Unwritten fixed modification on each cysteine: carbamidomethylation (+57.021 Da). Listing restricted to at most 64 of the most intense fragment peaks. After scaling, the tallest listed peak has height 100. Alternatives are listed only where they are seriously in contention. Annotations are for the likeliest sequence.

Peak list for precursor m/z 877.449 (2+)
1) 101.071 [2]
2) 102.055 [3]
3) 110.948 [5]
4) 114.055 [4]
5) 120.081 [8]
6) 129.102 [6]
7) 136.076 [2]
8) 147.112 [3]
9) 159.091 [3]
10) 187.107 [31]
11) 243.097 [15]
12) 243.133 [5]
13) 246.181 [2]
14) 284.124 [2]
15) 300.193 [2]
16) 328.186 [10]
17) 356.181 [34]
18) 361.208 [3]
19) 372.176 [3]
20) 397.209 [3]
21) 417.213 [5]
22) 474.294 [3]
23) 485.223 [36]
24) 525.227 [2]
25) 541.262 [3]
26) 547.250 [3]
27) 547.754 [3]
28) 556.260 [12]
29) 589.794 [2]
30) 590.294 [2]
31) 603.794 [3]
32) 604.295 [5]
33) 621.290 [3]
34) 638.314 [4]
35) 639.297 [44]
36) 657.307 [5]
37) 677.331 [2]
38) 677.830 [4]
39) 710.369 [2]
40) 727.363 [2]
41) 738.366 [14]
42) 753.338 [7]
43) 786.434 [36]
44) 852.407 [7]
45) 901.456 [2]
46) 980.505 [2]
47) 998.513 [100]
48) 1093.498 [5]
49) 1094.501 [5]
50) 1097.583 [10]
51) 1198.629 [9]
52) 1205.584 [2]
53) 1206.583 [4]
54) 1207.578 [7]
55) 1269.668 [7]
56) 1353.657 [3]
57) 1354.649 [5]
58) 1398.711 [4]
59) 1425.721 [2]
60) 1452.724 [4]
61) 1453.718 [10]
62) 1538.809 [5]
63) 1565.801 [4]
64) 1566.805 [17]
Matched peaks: y1 = 147.11 | y2 = 246.18 | y3 = 361.21 | y4 = 474.29 | y7 = 786.43 | y8 = 901.46 | y9 = 998.51 | y10 = 1097.58 | y11 = 1198.63 | y12 = 1269.67 | y13 = 1398.71 | b1 = 114.06 | b2 = 243.10 | b3 = 356.18 | b4 = 485.22 | b5 = 556.26 | b6 = 657.31 | y1-H2O = 129.10 | y9-H2O = 980.51 | b6-H2O = 639.30 | b7-H2O = 738.37 | a3 = 328.19 | internal EI = 243.13 | internal EIE = 372.18 | internal PDPSQ = 525.23 | internal PSQID = 541.26 | internal PDPSQI = 638.31 | immonium Q = 101.07 | immonium E = 102.06
Top hit: [+42.0106]-AEIEATVPDPSQIDVK, 0.99
PTMs: acetylation on the N-terminus
Elemental formula: C76H124N18O29
Theoretical neutral mass: 1752.8782 Da
Intensity explained: 68%
Order not shown by the fragments: P10-Q12

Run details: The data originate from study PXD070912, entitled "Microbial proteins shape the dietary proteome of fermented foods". The sample: material: tempeh; extract: SDS lysate, S-Trap tryptic peptides. The proteins underwent trypsin digestion. How were the spectra acquired? On Orbitrap Exploris 480, using HCD.